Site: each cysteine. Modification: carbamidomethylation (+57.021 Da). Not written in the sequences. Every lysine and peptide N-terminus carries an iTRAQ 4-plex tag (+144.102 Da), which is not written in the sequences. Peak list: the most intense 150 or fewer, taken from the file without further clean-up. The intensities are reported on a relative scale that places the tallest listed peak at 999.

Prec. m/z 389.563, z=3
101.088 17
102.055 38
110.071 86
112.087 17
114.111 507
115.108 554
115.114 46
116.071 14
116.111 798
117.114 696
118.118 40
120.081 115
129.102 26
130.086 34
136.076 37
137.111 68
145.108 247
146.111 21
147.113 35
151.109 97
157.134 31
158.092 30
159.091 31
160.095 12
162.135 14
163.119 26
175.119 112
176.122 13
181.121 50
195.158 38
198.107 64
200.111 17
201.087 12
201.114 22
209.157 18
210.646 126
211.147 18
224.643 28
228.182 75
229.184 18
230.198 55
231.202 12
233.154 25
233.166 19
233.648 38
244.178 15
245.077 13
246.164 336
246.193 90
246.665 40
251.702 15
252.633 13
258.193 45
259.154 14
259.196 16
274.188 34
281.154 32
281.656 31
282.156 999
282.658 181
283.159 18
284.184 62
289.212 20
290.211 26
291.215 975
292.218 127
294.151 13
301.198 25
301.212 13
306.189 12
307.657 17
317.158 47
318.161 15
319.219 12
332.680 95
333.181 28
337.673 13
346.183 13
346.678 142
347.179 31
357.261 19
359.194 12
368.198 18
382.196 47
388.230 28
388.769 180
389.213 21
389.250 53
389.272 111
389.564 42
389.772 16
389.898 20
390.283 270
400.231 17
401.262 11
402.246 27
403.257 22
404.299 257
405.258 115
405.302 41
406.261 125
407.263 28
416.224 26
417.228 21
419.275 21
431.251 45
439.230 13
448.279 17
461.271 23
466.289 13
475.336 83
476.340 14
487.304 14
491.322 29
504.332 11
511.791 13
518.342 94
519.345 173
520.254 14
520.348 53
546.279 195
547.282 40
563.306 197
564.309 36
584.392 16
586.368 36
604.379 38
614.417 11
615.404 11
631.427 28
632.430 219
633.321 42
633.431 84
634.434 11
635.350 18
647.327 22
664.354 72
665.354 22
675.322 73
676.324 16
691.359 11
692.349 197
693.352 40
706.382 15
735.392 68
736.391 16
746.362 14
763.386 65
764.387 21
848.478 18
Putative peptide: RFDEAIK
Confidence: firm
Formula: C47[13C]6H87N13[15N]2O14
Monoisotopic mass: 1165.6699 Da
Intensity explained: 63%
Bond coverage: 6 of 6
Species: Mus musculus
Measured neutral mass: 1165.667 Da
Order taken from the database: none
Interpreted peaks: 291.215 y1, 404.299 y2, 475.336 y3, 604.379 y4, 301.212 b1, 151.109 b1 2+, 448.279 b2, 224.643 b2 2+, 563.306 b3, 282.156 b3 2+, 692.349 b4, 346.678 b4 2+, 763.386 b5, 382.196 b5 2+, 274.188 y1-NH3, 586.368 y4-H2O, 431.251 b2-NH3, 546.279 b3-NH3, 675.322 b4-NH3, 337.673 b4-H2O 2+, 746.362 b5-NH3, 664.354 a4, 735.392 a5, 389.564 prec 3+, 201.087 internal EA, 245.077 internal DE, 102.055 imm E, 112.087 imm R-NH3, 120.081 imm F, 145.108 cleaved tag, 114.111 reporter ion, 115.108 reporter ion, 115.114 reporter ion, 116.111 reporter ion, 117.114 reporter ion, 118.118 reporter ion iso1, 146.111 cleaved tag iso1, 282.658 b3 2+ iso1, 283.159 b3 2+ iso2, 292.218 y1 iso1, 347.179 b4 2+ iso1, 389.898 prec 3+ iso1, 405.302 y2 iso1, 476.340 y3 iso1, 547.282 b3-NH3 iso1, 564.309 b3 iso1, 665.354 a4 iso1, 676.324 b4-NH3 iso1, 693.352 b4 iso1, 736.391 a5 iso1, 764.387 b5 iso1

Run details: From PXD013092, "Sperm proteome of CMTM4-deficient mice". This one is from Mus musculus. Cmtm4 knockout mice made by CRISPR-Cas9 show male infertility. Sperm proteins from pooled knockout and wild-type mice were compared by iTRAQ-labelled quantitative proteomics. Recorded for this sample: material: sperm; itraq mix: Cmtm4 knockout and wild type. The protease used was trypsin. Instrument | Q Exactive.